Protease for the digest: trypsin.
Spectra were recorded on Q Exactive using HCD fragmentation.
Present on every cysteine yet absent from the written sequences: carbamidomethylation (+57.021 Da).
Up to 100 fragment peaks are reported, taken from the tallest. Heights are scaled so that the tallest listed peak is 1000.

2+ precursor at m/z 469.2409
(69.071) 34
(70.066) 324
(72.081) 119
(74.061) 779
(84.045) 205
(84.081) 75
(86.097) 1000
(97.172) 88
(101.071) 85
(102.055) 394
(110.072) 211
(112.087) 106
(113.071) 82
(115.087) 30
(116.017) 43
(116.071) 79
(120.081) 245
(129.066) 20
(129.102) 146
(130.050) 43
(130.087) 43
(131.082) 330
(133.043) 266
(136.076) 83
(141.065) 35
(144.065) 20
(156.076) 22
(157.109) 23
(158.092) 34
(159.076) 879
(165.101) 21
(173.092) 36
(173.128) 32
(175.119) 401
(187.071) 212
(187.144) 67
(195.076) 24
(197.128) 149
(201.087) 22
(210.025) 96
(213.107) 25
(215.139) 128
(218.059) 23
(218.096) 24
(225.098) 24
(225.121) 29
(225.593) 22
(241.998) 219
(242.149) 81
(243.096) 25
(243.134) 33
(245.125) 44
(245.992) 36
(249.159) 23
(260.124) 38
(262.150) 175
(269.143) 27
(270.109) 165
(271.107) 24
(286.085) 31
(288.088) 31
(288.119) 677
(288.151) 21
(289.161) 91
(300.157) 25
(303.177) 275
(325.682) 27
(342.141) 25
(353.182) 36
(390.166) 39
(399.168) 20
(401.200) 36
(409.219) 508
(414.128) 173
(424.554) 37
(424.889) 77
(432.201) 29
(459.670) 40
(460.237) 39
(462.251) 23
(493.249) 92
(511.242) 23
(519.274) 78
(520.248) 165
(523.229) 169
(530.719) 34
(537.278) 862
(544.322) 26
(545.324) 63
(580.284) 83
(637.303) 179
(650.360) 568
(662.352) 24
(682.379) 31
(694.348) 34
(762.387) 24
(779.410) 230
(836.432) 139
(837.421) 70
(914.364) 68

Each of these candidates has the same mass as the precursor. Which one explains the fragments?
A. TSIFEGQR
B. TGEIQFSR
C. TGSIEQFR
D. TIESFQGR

TGEIQFSR, choice B. Ion matches (b and y): 4 for A, 12 for B, 4 for C and 3 for D.

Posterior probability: 0.99
Fragment ions:
175.119: y1
262.150: y2
409.219: y3
537.278: y4
269.143: y4^2
650.360: y5
325.682: y5^2
779.410: y6
836.432: y7
159.076: b2
288.119: b3
401.200: b4
157.109: y1-H2O
158.092: y1-NH3
245.125: y2-NH3
519.274: y4-H2O
520.248: y4-NH3
762.387: y6-NH3
141.065: b2-H2O
270.109: b3-H2O
74.061: a1
131.082: a2
260.124: a3
460.237: parent-H2O^2
187.071: int(GE)
215.139: int(EI-CO)
225.121: int(EI-H2O)
242.149: int(IQ)
243.134: int(EI)
300.157: int(GEI)
84.045: Imm-E-H2O
86.097: Imm-L/I
101.071: Imm-Q
102.055: Imm-E
112.087: Imm-R-NH3
120.081: Imm-F